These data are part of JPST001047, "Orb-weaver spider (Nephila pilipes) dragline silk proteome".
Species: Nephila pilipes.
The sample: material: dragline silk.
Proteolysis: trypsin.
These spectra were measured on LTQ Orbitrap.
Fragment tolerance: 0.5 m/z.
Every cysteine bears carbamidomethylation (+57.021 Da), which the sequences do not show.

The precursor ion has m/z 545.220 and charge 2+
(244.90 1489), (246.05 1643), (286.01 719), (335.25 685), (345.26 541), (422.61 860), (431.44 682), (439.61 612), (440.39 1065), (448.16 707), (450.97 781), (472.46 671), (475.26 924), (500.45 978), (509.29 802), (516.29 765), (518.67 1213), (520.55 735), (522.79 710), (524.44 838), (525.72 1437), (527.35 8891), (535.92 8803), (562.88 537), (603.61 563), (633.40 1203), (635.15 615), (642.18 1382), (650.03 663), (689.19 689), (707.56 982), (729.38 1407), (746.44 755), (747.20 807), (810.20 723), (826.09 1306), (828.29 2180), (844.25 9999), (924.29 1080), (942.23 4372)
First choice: SASPPSDDANE (secure)
Modifications: none; Chemical formula: C42H64N12O22; Calculated monoisotopic mass: 1088.4258 Da; Intensity explained: 63%; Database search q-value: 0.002; From protein: TIL domain-containing protein (NPIL_282441, A0A8X6N0H9); Protein positions: 372-382; Organism: Nephila pilipes; Precursor neutral mass: 1088.425 Da; Residues the ladder does not order: S1-S3, D8-A9
Matched peaks: b3+ (246.05), y4+ (448.16), b6+ (527.35), p-H2O++ (535.92), b7+ (642.18), y6+ (650.03), y7+ (747.20), b9-H2O+ (810.20), b9+ (828.29), y8+ (844.25), b10-H2O+ (924.29), b10+ (942.23)